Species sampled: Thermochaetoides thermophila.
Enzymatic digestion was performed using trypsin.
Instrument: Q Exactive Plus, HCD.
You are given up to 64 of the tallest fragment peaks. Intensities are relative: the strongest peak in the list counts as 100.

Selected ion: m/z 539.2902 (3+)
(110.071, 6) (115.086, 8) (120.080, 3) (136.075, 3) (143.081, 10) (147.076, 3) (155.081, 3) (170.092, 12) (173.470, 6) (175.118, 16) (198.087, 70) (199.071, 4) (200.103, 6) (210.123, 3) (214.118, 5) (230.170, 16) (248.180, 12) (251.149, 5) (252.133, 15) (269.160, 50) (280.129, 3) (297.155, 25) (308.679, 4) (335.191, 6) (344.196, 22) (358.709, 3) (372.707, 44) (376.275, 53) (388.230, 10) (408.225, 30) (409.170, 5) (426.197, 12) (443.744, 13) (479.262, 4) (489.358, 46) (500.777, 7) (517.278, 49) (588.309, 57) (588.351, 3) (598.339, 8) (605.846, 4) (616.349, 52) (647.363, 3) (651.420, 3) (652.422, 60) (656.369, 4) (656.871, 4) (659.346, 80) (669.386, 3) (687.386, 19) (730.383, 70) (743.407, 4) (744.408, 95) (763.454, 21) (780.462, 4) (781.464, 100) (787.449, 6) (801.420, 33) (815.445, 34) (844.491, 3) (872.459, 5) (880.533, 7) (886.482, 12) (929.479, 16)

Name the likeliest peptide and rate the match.
(tmt)-SAEVAGAAAAAENVR
Match confidence: secure
Runners-up: none

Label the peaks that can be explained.
int(AA-CO) at 115.086 | int(AA) at 143.081 | y(1) at 175.118 | int(AGA) at 200.103 | int(NV) at 214.118 | tag ion at 230.170 | y(3) at 388.230 | b(3) at 517.278 | y(5) at 588.309 | a(4) at 588.351 | b(4)-H2O at 598.339 | b(4) at 616.349 | y(6) at 659.346 | b(5) at 687.386 | y(7) at 730.383 | b(6) at 744.408 | a(7) at 787.449 | y(8) at 801.420 | b(7) at 815.445 | y(9) at 872.459 | b(8) at 886.482 | y(10) at 929.479

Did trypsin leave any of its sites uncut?
Count: 0.

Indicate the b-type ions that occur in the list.
b3, b4, b5, b6, b7 and b8.